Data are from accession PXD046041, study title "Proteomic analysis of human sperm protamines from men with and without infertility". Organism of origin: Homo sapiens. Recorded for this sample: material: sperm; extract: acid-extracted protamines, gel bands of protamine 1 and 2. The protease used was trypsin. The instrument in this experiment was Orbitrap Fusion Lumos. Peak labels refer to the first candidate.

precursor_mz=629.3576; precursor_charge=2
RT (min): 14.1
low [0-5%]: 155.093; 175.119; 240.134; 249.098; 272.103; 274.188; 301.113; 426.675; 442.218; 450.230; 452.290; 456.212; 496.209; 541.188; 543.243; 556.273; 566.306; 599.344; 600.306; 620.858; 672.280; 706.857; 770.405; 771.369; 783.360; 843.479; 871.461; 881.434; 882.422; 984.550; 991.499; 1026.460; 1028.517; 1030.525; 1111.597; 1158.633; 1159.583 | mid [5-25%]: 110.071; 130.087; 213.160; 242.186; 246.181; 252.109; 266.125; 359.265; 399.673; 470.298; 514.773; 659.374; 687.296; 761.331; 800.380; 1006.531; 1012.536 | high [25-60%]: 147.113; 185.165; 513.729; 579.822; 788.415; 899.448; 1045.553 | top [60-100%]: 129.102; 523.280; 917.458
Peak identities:
129.102: y1-H2O
523.280: y9 2+
917.458: y8
1045.553: y9
185.165: a2
788.415: y7
899.448: b8
147.113: y1
579.822: y10 2+
659.374: y6
246.181: y2
213.160: b2
242.186: internal-LK
470.298: b4
130.087: y1-NH3
1012.536: b9
359.265: y3
770.405: b7
1158.633: y10
882.422: b8-NH3
452.290: b4-H2O
1111.597: b10
1028.517: y9-NH3
599.344: b5
301.113: internal-EGN
881.434: b8-H2O
450.230: b8 2+
Top candidate: VLKEEGNELVK
Probability: 99%
Not ruled out: n/a
Modified residues: none; Formula: C55H96N14O19; Calculated mass: 1256.6976 Da; Error: +2.4 ppm; Share of listed intensity explained: 73%; Cleavages seen: 9 of 10; Observed mass: 1256.701 Da; Order not shown by the fragments: G6-N7